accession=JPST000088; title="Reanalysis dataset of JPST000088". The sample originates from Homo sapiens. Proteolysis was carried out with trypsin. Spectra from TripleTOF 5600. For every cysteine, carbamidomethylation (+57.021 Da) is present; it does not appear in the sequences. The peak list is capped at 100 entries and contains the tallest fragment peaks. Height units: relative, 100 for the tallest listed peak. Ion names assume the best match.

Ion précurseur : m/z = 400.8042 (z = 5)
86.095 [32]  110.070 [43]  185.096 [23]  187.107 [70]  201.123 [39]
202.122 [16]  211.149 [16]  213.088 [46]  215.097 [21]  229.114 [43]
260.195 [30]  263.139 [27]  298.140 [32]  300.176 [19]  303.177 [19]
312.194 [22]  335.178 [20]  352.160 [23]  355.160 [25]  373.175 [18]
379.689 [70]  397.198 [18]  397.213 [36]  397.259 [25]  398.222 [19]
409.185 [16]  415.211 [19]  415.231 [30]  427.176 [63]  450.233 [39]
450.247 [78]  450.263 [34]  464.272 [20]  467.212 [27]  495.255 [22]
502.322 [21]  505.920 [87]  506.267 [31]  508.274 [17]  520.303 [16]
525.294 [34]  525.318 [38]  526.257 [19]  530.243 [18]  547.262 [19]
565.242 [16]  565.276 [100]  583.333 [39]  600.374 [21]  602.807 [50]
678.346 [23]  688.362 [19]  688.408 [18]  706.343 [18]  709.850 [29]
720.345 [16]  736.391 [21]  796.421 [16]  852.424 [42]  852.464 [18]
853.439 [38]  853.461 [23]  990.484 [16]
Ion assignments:
  260.195 y(2) +LK
  397.259 y(3) +H
  583.333 y(4) +W
  852.424 y(7) +GPD
  495.255 y(8)(2+) +H
  415.211 b(4)
  397.213 b(4)-H2O
  187.107 a(2)
  397.198 precursor-H2O(5+)
  86.095 Imm-L/I
  110.070 Imm-H
Peptide candidates:
- VDISAPDVDVHGPDWHLK	very likely
PTMs: none | Theoretical neutral mass: 1998.9799 Da | Matched intensity: 19% | Backbone bonds with an ion: 6 of 17 | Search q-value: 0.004 | Neutral mass: 1998.985 Da | Stretches of unproven order: V1-S4, A5-V10, G12-D14, L17-K18